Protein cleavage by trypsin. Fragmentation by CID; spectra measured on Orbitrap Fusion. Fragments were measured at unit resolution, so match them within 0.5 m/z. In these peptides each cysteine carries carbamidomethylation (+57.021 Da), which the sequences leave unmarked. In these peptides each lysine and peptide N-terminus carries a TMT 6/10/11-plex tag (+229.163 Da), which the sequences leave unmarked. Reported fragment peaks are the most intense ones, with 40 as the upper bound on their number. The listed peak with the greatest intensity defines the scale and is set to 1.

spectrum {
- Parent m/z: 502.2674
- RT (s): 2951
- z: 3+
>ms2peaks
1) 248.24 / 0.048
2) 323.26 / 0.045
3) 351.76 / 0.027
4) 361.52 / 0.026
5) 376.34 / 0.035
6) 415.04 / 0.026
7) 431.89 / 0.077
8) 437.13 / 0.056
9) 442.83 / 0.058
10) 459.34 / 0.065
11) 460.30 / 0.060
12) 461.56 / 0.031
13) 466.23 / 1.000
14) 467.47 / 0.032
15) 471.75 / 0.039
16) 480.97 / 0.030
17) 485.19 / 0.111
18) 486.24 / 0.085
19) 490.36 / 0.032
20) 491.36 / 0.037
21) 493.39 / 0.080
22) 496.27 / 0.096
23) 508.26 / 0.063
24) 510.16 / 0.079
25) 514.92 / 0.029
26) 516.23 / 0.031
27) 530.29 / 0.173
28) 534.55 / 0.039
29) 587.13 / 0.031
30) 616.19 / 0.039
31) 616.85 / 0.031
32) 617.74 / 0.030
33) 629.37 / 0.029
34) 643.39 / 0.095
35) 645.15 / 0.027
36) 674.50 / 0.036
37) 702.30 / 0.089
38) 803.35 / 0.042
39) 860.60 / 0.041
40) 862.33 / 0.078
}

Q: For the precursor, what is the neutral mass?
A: 1503.780 Da [(m/z − 1.00728) × 3].

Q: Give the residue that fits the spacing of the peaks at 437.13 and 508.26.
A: Peak-to-peak difference 71.13; matches alanine (A), residue mass 71.04.

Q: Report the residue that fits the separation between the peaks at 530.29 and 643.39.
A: The residue matching the gap of 113.10 is leucine or isoleucine (L/I), residue mass 113.08.

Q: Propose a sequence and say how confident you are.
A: TQAICGHAYVR (confidence 0.99)

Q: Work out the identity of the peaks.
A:
- y5++, 323.26
- y6++, 351.76
- y3, 437.13
- b2, 459.34
- parent-H2O+++, 496.27
- y4, 508.26
- b3, 530.29
- b4, 643.39
- y6, 702.30
- b5, 803.35
- y7, 862.33

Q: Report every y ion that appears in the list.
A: y3, y4, y5, y6 and y7.

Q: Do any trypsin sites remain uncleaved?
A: No site was missed.

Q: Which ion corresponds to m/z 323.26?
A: At m/z 323.26 the ion is y5++, which denotes the last 5 residues (HAYVR), charge 2+.

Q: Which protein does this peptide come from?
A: E3 ubiquitin-protein ligase (PAPYR_3188, A0ABQ8UN07), residues 1556 to 1566.